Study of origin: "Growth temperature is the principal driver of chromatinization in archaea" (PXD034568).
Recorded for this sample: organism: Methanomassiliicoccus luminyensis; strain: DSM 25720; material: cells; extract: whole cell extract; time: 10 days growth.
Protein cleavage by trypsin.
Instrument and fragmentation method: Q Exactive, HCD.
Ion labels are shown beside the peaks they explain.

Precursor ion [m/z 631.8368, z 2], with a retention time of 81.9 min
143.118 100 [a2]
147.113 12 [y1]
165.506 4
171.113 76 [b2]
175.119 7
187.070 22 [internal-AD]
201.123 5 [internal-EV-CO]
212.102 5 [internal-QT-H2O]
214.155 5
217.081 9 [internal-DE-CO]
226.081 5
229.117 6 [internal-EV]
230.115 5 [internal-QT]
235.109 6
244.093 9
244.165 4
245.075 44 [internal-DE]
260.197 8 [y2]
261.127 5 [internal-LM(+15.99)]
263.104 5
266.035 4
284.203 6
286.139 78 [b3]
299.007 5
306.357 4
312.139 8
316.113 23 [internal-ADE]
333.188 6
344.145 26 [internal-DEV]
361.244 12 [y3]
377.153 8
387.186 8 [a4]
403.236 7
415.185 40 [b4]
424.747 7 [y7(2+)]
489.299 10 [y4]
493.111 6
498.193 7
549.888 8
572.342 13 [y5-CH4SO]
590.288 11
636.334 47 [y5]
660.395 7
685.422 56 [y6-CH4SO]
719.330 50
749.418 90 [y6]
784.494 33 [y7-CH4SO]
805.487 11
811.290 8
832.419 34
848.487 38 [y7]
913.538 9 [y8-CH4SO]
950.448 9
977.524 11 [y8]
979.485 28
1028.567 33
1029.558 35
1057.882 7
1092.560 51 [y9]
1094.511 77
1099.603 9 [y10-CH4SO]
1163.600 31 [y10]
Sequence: VADEVLM(+15.99)QTIK
Confidence: very strong
Alternative assignments: nothing close
Mods: oxidation on M7; Chemical formula: C54H95N13O19S; Calculated monoisotopic mass: 1261.6588 Da; Matched intensity: 68%; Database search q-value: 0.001; Neutral mass: 1261.659 Da